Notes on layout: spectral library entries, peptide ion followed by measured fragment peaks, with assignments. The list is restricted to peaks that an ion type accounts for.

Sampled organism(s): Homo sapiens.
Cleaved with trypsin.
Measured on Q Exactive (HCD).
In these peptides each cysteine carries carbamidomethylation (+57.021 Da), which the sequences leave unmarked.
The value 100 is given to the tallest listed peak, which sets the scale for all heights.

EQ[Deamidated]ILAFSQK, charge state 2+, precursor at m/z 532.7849
129.103	27	y1-H2O
130.087	7	y1-NH3
147.113	11	y1
157.134	7	internal LA-CO
185.129	7	internal LA
191.118	8	internal AF-CO
199.181	22	internal IL-CO
216.098	13	internal SQ
219.114	10	internal AF
227.176	15	internal IL
231.098	46	a2
235.108	6	internal FS
241.082	24	b2-H2O
257.161	14	y2-H2O
258.145	23	y2-NH3
259.093	49	b2
275.173	13	y2
298.213	6	internal ILA
306.146	4	internal AFS
332.197	4	internal LAF
344.193	6	y3-H2O
345.177	6	y3-NH3
354.166	27	b3-H2O
362.203	48	y3
372.177	9	b3
467.251	11	b4-H2O
491.263	7	y4-H2O
509.273	48	y4
538.290	4	b5-H2O
562.299	4	y5-H2O
563.283	9	y5-NH3
580.309	100	y5
693.394	65	y6
806.477	23	y7
P(correct): 0.98